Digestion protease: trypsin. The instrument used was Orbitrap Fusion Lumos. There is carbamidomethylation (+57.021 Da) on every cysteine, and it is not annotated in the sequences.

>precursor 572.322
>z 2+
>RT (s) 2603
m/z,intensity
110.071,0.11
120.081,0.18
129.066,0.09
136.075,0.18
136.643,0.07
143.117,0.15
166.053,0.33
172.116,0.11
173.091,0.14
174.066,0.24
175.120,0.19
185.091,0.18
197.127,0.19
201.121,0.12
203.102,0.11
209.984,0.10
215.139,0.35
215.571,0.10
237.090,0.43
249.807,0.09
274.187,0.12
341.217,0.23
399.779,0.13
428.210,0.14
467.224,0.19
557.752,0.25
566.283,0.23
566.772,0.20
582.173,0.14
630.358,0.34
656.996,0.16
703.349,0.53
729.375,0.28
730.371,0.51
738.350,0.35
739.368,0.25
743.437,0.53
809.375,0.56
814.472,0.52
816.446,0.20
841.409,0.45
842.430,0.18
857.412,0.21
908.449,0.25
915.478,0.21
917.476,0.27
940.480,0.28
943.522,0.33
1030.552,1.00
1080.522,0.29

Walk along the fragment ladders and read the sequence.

Precursor m/z 572.322, charge 2+, neutral mass 1142.629 Da.

Take water plus a proton (19.018) as the start and read the y series from the C-terminus:
y1 175.120: +156.102 = R
y2 274.187: +99.067 = V
y(n) 630.358: +356.171 = an unresolved gap
y(n) 743.437: +113.079 = L/I
y(n) 814.472: +71.035 = A
y(n) 943.522: +129.050 = E
y(n) 1030.552: +87.030 = S
What remains between the final y ion and the whole peptide (MH+)? 113.08 = L/I

The steps fix LSEAL{356.171}VR, where a mass stands for residues that they leave open. L is written for L/I.

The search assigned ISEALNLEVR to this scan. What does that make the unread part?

- NLE: calculated 356.170, observed 356.171
Peptide mass: 1142.630 Da (calculated).

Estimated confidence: 0.99
Matched peaks:
175.120  y1
201.121  b2
274.187  y2
341.217  internal LNL
428.210  internal EALN
630.358  y5
743.437  y6
814.472  y7
943.522  y8
1030.552  y9